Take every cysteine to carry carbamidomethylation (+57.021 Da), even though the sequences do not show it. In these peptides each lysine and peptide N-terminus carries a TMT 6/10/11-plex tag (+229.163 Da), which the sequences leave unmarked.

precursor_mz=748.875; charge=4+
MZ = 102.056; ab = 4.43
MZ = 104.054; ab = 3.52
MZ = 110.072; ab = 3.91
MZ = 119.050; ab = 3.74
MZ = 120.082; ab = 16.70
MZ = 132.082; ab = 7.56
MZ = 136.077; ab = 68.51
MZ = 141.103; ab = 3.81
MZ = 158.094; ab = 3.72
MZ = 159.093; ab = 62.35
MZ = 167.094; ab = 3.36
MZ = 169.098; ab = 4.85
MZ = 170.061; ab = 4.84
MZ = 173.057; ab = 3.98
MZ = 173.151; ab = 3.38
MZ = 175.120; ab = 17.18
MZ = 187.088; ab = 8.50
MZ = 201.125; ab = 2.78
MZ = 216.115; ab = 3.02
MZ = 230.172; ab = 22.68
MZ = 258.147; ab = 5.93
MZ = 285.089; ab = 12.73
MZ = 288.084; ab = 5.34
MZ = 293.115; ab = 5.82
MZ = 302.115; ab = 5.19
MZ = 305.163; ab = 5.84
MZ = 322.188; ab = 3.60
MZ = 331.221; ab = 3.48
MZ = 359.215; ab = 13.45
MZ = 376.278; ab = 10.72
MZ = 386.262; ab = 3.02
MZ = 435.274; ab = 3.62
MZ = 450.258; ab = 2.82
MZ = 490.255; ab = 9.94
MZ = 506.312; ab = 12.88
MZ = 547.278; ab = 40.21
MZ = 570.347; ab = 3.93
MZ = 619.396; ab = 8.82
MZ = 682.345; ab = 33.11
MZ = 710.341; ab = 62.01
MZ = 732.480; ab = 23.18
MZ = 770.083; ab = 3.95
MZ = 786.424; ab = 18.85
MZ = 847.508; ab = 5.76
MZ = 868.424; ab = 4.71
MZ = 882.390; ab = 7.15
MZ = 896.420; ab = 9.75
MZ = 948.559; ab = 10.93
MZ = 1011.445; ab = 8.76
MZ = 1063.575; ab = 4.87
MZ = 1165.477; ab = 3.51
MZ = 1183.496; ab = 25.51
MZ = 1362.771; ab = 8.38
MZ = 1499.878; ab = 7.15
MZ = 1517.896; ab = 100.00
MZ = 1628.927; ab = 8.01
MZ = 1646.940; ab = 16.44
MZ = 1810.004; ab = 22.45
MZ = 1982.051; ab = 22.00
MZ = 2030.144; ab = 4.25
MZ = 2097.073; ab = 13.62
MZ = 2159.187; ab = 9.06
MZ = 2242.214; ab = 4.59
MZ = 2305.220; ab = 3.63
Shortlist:
1. EMGYWDGDYEPKDTDLLALFR [99%]
PTMs: only the fixed ones
Calculated monoisotopic mass: 2991.4730 Da
Matched intensity: 85%
Cleavages seen: 18 of 20
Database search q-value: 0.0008
Stretches of unproven order: G7-D8, P11-K12
Fragment ions: 1517.896: y11; 136.077: imm. Y; 159.093: imm. W; 710.341: b4; 547.278: b3; 682.345: a4; 1183.496: b8; 732.480: y6; 230.172: tag ion; 1810.004: y13; 1982.051: y15; 786.424: int. PKDTD; 175.120: y1; 120.082: imm. F; 1646.940: y12; 2097.073: y16; 359.215: b1; 506.312: y4; 948.559: y8; 490.255: b2; 896.420: b5; 619.396: y5; 1011.445: b6; 1628.927: y12-H2O; 1499.878: y11-H2O; 305.163: y2-NH3; 293.115: int. YE; 847.508: y7; 288.084: int. DGD; 302.115: int. WD; 1063.575: y9; 868.424: a5; 102.056: imm. E; 173.057: int. DG; 570.347: int. PKD; 158.094: y1-NH3; 435.274: y3; 322.188: y2; 104.054: imm. M; 1165.477: b8-H2O; 331.221: a1

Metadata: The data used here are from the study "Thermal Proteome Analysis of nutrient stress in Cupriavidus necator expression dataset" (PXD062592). Sample: Cupriavidus necator H16. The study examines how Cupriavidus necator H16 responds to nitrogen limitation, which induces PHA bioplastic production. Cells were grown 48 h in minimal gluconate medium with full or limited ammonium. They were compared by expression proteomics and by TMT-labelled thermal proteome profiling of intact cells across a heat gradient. Recorded for this sample: strain: H16; material: cells. The peptides result from digestion with trypsin. The spectra were recorded on Q Exactive. Multiply charged fragments may be listed at their singly charged m/z, since the data were charge-deconvoluted.